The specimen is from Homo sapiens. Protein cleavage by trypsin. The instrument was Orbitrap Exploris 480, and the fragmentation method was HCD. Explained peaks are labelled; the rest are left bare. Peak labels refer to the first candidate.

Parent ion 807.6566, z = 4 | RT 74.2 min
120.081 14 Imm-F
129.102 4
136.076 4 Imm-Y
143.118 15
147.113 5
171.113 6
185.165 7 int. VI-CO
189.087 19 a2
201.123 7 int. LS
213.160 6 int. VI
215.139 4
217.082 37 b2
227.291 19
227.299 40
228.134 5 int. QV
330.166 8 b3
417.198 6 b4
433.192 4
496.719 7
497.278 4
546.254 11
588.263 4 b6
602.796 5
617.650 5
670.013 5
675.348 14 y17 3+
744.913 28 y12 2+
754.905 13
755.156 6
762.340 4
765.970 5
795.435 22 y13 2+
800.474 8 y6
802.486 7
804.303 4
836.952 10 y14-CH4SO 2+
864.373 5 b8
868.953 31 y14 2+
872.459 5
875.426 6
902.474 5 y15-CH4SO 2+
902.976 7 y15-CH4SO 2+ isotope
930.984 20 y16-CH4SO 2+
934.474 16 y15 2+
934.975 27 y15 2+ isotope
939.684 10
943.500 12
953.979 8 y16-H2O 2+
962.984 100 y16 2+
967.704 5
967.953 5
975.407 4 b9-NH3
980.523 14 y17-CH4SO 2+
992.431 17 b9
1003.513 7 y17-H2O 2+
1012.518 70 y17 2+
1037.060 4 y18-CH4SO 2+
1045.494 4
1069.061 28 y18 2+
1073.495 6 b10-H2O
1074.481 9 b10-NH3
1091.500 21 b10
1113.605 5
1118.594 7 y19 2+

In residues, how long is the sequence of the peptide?
Number of residues: 28.

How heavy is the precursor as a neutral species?
Result 3226.597 Da; calc: (m/z − 1.00728) × 4.

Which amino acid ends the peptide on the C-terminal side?
That is arginine (R).

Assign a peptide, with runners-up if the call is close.
1. SELSGNFEQVIVGMM[+15.9949]TPTVLYDVQELRR 95%

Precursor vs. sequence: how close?
Calculated m/z 807.6573 implies an error of -0.9 ppm.

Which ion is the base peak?
m/z 962.984 is due to y16 2+, that is, the last 16 residues (GMMTPTVLYDVQELRR), charge 2+.

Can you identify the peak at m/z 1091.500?
m/z 1091.500 is b10: the first 10 residues (SELSGNFEQV), charge 1+.